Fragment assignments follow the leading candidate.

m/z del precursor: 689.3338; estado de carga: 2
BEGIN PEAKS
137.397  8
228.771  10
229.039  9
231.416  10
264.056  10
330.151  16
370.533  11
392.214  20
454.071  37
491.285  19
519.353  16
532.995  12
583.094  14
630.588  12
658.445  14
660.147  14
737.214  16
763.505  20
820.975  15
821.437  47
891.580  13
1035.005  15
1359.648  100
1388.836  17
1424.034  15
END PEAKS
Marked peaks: y4 (392.214), y5 +V (491.285), y9 (821.437)
Hits:
1. QGEQNGSSVVTGSK | tentative

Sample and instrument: Origin (species): Arabidopsis thaliana. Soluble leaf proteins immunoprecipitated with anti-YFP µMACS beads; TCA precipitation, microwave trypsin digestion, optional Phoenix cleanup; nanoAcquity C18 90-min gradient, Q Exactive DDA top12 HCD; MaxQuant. Sample details: strain: Col-0; extract: anti-YFP co-immunoprecipitate. The protein sample was treated with trypsin for digestion. The mass spectrometer used for acquisition was Q Exactive. Where isotope peaks gave a fragment's charge, it was converted to its singly charged m/z.